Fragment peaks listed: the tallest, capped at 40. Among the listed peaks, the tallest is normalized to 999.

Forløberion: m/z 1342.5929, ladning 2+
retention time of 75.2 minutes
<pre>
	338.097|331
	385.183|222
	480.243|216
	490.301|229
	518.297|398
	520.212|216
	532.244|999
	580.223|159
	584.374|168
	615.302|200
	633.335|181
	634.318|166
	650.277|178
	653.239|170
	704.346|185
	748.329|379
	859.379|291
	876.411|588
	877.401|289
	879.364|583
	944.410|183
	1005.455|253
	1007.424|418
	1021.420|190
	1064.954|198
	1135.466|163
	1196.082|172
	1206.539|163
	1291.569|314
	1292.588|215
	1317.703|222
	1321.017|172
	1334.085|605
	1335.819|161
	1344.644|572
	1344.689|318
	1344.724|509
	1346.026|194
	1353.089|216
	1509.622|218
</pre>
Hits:
- GALLYDNEEIGSESAQGAMSEFTQH 99%
Mods: none
Molecular formula: C113H170N30O44S
Calculated mass: 2683.1708 Da
Backbone bonds with an ion: 12 of 24
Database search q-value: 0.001
Precursor neutral mass: 2683.171 Da
Cleavage: one end was not made by the enzyme
Residues the ladder does not order: G1-Y5, N7-E8, I10-G11, S12-S14, G17-A18, S20-E21, T23-H25
Ions assigned:
<pre>
	338.097|331 "unassigned"
	385.183|222 "y3"
	480.243|216 "unassigned"
	490.301|229 "a5"
	518.297|398 "b5"
	520.212|216 "unassigned"
	532.244|999 "y4"
	580.223|159 "unassigned"
	584.374|168 "unassigned"
	615.302|200 "b6-H2O"
	633.335|181 "b6"
	634.318|166 "unassigned"
	650.277|178 "unassigned"
	653.239|170 "unassigned"
	704.346|185 "unassigned"
	748.329|379 "y6"
	859.379|291 "b8-NH3"
	876.411|588 "b8"
	877.401|289 "unassigned"
	879.364|583 "y7"
	944.410|183 "unassigned"
	1005.455|253 "b9"
	1007.424|418 "y9"
	1021.420|190 "unassigned"
	1064.954|198 "unassigned"
	1135.466|163 "y10"
	1196.082|172 "unassigned"
	1206.539|163 "y11"
	1291.569|314 "unassigned"
	1292.588|215 "unassigned"
	1317.703|222 "unassigned"
	1321.017|172 "unassigned"
	1334.085|605 "p-NH3(2+)"
	1335.819|161 "unassigned"
	1344.644|572 "unassigned"
	1344.689|318 "unassigned"
	1344.724|509 "unassigned"
	1346.026|194 "unassigned"
	1353.089|216 "unassigned"
	1509.622|218 "y14"
</pre>

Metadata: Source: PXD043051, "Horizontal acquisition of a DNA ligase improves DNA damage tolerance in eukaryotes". Species: Adineta vaga. Sample details: material: whole animal soluble protein extract. Digested with trypsin. Measurements were performed with timsTOF Pro as the instrument.